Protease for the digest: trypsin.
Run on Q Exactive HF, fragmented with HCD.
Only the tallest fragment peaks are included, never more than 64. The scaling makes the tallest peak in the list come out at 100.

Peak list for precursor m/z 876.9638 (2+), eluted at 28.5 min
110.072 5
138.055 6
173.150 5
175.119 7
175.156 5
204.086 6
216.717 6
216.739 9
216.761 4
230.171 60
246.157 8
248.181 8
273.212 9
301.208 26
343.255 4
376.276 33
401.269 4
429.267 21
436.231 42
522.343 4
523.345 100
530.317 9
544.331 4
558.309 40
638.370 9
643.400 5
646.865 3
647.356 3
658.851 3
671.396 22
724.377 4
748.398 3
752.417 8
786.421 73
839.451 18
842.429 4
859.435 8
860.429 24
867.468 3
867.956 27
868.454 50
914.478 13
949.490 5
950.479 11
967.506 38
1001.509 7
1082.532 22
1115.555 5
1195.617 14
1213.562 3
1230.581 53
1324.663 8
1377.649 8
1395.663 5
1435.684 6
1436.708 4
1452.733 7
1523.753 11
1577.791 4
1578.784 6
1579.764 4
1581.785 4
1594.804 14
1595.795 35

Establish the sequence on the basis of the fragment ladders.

The 2+ precursor ion, m/z 876.9638, has neutral mass 1751.913 Da.

Start at 19.018 (water plus a proton) and follow the y series from the C-terminus:
y1 376.276: +357.258 = K(+229.16)
y2 523.345: +147.069 = F
y3 638.370: +115.025 = D
y4 752.417: +114.047 = N
y5 839.451: +87.034 = S
y6 967.506: +128.055 = Q
y7 1082.532: +115.026 = D
y8 1195.617: +113.085 = L/I
y9 1324.663: +129.046 = E
From the last y ion to the intact peptide (MH+): 428.26 = a gap, perhaps A + Q, after taking off the terminal +229.16

b series, N-terminal residue first, counted from a proton (1.007):
b1 301.208: +300.201 = A with the terminal +229.16
b2 429.267: +128.059 = Q
b3 558.309: +129.042 = E
b4 671.396: +113.087 = L/I
b5 786.421: +115.025 = D
b6 914.478: +128.057 = Q
b7 1001.509: +87.031 = S
b8 1115.555: +114.046 = N
b9 1230.581: +115.026 = D
b10 1377.649: +147.068 = F
Remainder from the last b ion to MH+ minus water: 357.26 = K(+229.16)

The spectrum matches [+229.1629]-AQEIDQSNDFK[+229.1629], whose calculated mass is 1751.910 Da. The steps do not tell L from I, so the letters chosen there are not shown by the ladders.

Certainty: 99%
Fragment ions: intact tag 230.171, a1 273.212, b1 301.208, y1 376.276, a2 401.269, b2 429.267, y2 523.345, a3 530.317, b3 558.309, y3 638.370, a4 643.400, b4 671.396, y4 752.417, b5 786.421, y5 839.451, parent-18^2+ 867.956, parent-17^2+ 868.454, b6 914.478, y6-18 949.490, y6-17 950.479, y6 967.506, b7 1001.509, y7 1082.532, b8 1115.555, y8 1195.617, b9-17 1213.562, b9 1230.581, y9 1324.663, b10 1377.649, y10-17 1435.684